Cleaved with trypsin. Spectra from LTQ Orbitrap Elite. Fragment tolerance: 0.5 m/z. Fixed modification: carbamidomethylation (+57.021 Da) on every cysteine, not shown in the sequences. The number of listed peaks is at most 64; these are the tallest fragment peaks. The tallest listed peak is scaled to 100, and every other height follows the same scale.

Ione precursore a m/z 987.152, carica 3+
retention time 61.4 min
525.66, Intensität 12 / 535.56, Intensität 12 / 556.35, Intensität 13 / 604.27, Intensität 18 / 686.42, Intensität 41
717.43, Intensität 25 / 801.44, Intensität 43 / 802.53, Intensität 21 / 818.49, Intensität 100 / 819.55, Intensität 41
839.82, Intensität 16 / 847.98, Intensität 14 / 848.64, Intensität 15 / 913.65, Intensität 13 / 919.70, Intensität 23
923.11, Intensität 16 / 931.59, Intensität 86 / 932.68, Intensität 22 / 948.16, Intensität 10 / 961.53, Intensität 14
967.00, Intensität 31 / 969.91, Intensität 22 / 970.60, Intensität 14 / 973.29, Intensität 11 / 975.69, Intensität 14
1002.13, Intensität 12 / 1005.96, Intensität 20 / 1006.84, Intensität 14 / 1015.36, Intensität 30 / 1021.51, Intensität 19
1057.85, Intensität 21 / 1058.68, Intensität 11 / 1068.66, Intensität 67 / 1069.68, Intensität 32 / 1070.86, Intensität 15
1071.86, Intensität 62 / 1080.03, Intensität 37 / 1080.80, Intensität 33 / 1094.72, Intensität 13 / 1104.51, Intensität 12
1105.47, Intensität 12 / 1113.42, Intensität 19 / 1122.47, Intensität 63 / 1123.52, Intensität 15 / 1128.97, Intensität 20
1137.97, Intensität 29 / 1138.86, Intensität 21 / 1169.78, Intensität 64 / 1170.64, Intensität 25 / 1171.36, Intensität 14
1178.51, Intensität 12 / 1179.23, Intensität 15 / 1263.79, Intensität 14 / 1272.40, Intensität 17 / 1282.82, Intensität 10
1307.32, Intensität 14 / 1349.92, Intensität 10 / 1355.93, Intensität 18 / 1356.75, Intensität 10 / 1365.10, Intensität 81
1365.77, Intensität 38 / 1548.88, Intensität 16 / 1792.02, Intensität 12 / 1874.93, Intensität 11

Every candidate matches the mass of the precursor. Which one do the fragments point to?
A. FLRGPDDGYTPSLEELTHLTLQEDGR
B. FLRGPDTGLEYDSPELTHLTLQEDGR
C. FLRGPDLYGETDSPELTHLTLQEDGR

FLRGPDDGYTPSLEELTHLTLQEDGR (A). Matching b and y ions: 24 for A, 21 for B and 21 for C.

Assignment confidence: 99%
Labelled peaks: 604.27 (y(5)); 686.42 (b(6)); 717.43 (y(6)); 801.44 (b(7)); 802.53 (b(7) isotope); 818.49 (y(7)); 819.55 (y(7) isotope); 839.82 (b(15)++); 848.64 (y(23)+++); 913.65 (y(8)-H2O); 919.70 (y(16)++); 931.59 (y(8)); 932.68 (y(8) isotope); 1015.36 (b(18)++); 1021.51 (b(9)); 1068.66 (y(9)); 1069.68 (y(9) isotope); 1071.86 (b(19)++); 1080.03 (y(19)++); 1104.51 (b(10)-H2O); 1122.47 (b(20)++ or b(10)); 1137.97 (y(20)++); 1169.78 (y(10) or b(21)-H2O++); 1272.40 (y(23)++); 1282.82 (y(11)); 1307.32 (b(23)++); 1355.93 (b(24)-H2O++); 1365.10 (b(24)++); 1548.88 (b(14)); 1874.93 (b(17)-NH3)